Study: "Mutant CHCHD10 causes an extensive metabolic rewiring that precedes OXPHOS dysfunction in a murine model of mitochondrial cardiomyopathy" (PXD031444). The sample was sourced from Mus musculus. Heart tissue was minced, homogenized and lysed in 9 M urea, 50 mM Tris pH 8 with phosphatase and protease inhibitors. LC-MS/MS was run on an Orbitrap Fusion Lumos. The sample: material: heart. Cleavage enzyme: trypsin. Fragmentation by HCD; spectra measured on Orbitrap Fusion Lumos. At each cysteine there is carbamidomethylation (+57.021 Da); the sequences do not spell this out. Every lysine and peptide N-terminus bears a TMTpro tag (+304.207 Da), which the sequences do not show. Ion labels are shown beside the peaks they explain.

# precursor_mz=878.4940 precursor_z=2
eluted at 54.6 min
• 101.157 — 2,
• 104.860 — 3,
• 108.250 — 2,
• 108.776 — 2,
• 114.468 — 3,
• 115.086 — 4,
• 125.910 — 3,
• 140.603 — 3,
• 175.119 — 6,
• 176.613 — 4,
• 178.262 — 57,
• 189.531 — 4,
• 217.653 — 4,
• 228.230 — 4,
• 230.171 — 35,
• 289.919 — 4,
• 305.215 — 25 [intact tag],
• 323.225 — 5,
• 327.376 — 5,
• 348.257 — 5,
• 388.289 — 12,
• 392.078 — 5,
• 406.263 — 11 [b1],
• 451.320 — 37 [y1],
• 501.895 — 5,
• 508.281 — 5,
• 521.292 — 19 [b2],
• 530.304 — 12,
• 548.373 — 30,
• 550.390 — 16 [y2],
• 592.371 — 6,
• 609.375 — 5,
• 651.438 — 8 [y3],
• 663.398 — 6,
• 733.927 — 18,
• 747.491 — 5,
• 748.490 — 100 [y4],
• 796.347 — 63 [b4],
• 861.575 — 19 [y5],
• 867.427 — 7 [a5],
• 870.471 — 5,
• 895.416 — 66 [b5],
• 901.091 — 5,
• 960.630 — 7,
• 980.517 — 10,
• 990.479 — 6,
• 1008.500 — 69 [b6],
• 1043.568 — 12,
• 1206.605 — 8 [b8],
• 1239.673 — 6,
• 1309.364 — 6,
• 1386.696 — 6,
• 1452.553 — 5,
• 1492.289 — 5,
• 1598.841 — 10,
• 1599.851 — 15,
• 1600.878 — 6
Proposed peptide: TDCDVLPTVK, probability 99%
Theoretical neutral mass: 1754.9734 Da | Mass error: +0.0 ppm | Share of listed intensity explained: 55% | Backbone bonds with an ion: 8 of 9 | Order not shown by the fragments: C3-D4